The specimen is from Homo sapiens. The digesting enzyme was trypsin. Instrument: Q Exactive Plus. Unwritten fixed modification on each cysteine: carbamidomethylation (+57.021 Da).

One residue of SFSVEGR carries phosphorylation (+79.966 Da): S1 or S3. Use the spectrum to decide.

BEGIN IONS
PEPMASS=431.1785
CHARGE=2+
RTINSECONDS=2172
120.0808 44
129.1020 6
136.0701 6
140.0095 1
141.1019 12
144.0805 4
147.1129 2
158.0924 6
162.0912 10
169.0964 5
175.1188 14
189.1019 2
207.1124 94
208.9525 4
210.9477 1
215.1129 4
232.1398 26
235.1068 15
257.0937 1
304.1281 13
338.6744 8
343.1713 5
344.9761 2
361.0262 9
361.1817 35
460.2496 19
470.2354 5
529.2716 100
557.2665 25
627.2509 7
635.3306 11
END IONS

Looking at b2 at 235.1068 and y5 at 627.2509, the match is with S3, not with S1. It sits on S3: SFS[Phospho]VEGR.

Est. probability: 99%
Identified fragments: 529.2716 = y5-H3PO4; 207.1124 = a2; 120.0808 = F immonium; 361.1817 = y3; 232.1398 = y2; 460.2496 = y4; 235.1068 = b2; 175.1188 = y1; 304.1281 = b3-H3PO4; 338.6744 = y6-H3PO4^2; 627.2509 = y5; 158.0924 = y1-NH3; 343.1713 = y3-H2O; 215.1129 = y2-NH3